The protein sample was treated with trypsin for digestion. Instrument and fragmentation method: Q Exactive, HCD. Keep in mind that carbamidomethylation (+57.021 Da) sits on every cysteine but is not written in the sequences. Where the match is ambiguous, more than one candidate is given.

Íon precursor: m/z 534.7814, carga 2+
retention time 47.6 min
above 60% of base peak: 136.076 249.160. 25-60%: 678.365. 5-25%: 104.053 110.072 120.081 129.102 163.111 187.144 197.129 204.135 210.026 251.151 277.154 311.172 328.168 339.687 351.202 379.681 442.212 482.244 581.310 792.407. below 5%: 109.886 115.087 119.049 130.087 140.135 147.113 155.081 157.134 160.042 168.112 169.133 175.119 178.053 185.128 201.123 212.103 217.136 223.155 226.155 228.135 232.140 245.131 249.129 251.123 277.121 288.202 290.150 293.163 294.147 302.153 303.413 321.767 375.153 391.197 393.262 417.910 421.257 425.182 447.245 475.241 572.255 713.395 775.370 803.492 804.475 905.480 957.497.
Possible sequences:
1) YLNPVMFGK (prob. 99%)
Mods: none
Chemical formula: C51H77N11O12S
Calculated monoisotopic mass: 1067.5474 Da
Error: +0.8 ppm
Bonds covered: 8 of 8
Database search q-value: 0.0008
Stretches of unproven order: none
Fragment ions: {"104.053": "imm(M)", "120.081": "imm(F)", "129.102": "y1-H2O", "130.087": "y1-NH3", "136.076": "imm(Y)", "147.113": "y1", "169.133": "PV-CO internal", "197.129": "PV internal", "204.135": "y2", "212.103": "NP internal", "228.135": "LN internal", "249.160": "a2", "277.154": "b2", "311.172": "NPV internal", "328.168": "PVM internal", "339.687": "y6²⁺", "351.202": "y3", "391.197": "b3", "442.212": "NPVM internal", "482.244": "y4", "581.310": "y5", "678.365": "y6", "775.370": "y7-NH3", "792.407": "y7", "905.480": "y8"}